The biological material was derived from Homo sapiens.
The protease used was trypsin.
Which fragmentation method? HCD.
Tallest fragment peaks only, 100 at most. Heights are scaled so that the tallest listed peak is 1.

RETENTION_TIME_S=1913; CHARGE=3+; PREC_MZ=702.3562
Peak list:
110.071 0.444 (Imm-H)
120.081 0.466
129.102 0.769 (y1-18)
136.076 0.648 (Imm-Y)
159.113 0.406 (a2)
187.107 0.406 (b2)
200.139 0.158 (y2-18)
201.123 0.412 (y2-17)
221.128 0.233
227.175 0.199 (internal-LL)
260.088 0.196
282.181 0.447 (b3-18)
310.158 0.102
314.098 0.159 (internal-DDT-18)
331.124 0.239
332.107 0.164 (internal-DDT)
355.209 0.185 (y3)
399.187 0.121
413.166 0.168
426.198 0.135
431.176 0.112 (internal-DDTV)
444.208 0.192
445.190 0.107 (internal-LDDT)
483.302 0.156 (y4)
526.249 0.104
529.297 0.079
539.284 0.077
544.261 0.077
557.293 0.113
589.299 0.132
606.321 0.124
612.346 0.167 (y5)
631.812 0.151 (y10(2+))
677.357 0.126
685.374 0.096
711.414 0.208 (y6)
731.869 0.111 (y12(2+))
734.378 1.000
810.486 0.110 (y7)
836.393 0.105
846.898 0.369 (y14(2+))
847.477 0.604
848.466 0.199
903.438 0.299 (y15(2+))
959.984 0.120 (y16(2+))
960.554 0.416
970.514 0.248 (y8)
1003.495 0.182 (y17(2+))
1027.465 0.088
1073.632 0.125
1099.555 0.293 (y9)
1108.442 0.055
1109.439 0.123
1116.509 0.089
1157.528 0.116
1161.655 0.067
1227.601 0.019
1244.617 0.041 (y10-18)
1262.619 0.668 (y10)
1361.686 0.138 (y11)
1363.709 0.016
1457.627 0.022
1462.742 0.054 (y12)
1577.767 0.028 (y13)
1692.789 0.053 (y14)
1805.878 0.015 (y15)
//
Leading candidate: VSLLDDTVYEC[Carbamidomethyl]VVEKHAK (confidence 99%)
Modified residues: carbamidomethylation on C11 | Chemical formula: C92H149N23O31S | Precursor mass error: -2.0 ppm | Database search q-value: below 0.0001 | Protein match: Protein 4.1 (EPB41, P11171) | Organism: Homo sapiens